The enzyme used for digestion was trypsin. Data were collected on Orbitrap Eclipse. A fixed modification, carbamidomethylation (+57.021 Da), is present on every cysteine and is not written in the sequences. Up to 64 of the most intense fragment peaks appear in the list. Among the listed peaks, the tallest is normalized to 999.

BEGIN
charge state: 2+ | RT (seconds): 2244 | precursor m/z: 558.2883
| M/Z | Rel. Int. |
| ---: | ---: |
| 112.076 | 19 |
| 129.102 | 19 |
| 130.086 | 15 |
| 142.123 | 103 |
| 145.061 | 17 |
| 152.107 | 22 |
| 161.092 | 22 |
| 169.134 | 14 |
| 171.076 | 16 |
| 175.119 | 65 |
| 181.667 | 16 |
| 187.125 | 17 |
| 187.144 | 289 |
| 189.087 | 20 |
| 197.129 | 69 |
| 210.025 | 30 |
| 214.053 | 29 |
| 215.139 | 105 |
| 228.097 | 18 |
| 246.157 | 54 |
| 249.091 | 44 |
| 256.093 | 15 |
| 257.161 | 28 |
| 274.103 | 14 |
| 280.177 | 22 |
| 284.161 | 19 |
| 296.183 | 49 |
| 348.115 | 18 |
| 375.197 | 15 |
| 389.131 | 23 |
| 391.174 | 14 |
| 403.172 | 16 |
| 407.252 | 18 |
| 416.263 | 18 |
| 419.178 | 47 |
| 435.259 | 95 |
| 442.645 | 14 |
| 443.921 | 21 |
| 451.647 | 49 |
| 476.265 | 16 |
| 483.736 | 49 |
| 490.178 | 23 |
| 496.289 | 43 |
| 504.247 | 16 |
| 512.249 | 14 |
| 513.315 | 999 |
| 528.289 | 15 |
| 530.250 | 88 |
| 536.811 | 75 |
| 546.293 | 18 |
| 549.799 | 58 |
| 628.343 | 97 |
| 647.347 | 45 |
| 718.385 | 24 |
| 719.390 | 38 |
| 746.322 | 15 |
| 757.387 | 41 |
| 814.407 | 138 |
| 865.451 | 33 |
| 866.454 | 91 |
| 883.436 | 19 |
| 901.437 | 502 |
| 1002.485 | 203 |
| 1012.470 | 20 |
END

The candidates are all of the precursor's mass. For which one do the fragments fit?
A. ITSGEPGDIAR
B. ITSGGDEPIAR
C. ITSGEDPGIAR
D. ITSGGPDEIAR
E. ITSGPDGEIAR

C, which is ITSGEDPGIAR.

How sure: very strong
Fragment matches:
145.061 int. SG
161.092 int. TS-CO
171.076 int. TS-H2O
175.119 y(1)
187.144 a(2)
189.087 int. TS
197.129 b(2)-H2O
215.139 b(2)
246.157 y(2)
256.093 int. SGE-H2O
257.161 y(5)²⁺
274.103 int. SGE
284.161 b(3)-H2O
389.131 int. SGED
416.263 y(4)
496.289 y(5)-NH3
513.315 y(5)
628.343 y(6)
757.387 y(7)
814.407 y(8)
883.436 y(9)-H2O
901.437 y(9)
1002.485 y(10)